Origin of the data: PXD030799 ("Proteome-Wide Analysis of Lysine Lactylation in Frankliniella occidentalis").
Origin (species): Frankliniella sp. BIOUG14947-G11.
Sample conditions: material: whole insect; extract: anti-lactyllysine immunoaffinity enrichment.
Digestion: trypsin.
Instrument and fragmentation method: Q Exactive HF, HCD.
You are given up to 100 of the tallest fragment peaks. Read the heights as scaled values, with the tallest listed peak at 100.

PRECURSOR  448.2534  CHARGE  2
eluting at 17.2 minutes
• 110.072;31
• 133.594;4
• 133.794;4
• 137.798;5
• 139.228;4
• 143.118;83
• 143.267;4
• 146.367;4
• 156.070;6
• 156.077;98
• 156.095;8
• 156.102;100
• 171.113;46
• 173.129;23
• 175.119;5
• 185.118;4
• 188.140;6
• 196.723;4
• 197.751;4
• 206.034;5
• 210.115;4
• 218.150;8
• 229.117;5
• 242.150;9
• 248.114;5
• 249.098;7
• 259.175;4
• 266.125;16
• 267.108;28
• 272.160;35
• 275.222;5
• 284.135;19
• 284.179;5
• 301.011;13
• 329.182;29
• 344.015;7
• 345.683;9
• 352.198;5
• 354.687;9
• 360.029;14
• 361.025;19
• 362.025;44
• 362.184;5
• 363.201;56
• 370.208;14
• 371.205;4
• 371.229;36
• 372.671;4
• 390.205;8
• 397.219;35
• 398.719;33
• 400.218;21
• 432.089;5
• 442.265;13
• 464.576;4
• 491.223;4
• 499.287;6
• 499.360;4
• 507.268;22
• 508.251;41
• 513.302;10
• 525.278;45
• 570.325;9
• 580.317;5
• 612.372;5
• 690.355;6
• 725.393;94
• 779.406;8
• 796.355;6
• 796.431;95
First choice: VAK[Lactyl]QLQH - 90%
Modified residues: lactylation on K3; Formula: C39H66N12O12; Calculated monoisotopic mass: 894.4923 Da; Precursor error: -0.1 ppm; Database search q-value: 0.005; Observed mass: 894.492 Da
Fragment ions:
m/z 156.077: y1
m/z 284.135: y2
m/z 397.219: y3
m/z 525.278: y4
m/z 725.393: y5
m/z 363.201: y5++
m/z 796.431: y6
m/z 398.719: y6++
m/z 171.113: b2
m/z 371.229: b3
m/z 499.287: b4
m/z 612.372: b5
m/z 266.125: y2-H2O
m/z 267.108: y2-NH3
m/z 507.268: y4-H2O
m/z 508.251: y4-NH3
m/z 354.687: y5-NH3++
m/z 779.406: y6-NH3
m/z 390.205: y6-NH3++
m/z 143.118: a2
m/z 242.150: internal QL
m/z 272.160: internal AK[Lactyl]
m/z 329.182: internal K[Lactyl]Q
m/z 370.208: internal QLQ
m/z 400.218: internal AK[Lactyl]Q
m/z 442.265: internal K[Lactyl]QL
m/z 513.302: internal AK[Lactyl]QL
m/z 570.325: internal K[Lactyl]QLQ
m/z 110.072: imm H